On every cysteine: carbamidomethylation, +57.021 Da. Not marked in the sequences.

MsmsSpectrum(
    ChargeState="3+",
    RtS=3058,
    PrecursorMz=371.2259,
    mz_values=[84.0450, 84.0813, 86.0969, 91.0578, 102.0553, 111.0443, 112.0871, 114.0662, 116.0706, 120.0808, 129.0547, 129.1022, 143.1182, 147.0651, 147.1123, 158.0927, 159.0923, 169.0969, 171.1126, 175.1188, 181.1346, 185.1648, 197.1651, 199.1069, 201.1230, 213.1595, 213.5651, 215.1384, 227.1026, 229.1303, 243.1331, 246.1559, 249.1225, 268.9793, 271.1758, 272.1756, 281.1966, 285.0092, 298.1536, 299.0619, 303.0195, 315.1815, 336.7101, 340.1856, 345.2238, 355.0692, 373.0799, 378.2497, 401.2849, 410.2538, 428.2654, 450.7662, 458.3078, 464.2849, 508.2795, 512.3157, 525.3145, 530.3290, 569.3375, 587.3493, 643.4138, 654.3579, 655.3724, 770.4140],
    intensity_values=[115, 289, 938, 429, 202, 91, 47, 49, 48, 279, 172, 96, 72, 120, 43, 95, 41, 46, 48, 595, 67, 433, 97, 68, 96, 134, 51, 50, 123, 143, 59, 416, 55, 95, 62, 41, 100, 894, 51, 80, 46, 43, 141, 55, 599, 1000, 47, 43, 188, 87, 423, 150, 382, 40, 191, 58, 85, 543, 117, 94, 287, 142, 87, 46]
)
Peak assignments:
L/I immonium: 86.0969
y3: 345.2238
y1: 175.1188
b3: 428.2654
y2: 246.1559
y4: 458.3078
K-NH3 immonium: 84.0813
E immonium: 102.0553
y2-NH3: 229.1303
b5: 654.3579
y5-H2O: 569.3375
E-H2O immonium: 84.0450
b2++: 158.0927
y5: 587.3493
b3-H2O: 410.2538
b4: 525.3145
int IPE: 340.1856
b2-NH3: 298.1536
R-NH3 immonium: 112.0871
b2: 315.1815
W immonium: 159.0923
Match: KWIPELVAR, 0.99
Calculated mass: 1110.6550 Da; Precursor mass error: +0.8 ppm; Intensity explained: 42%; Bond coverage: 7 of 8; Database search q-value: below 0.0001; Neutral mass: 1110.656 Da

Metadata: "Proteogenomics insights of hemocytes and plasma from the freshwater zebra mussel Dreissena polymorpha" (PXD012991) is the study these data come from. Organism(s): Dreissena polymorpha. Peptides were produced with trypsin as the protease. Measured on Q Exactive.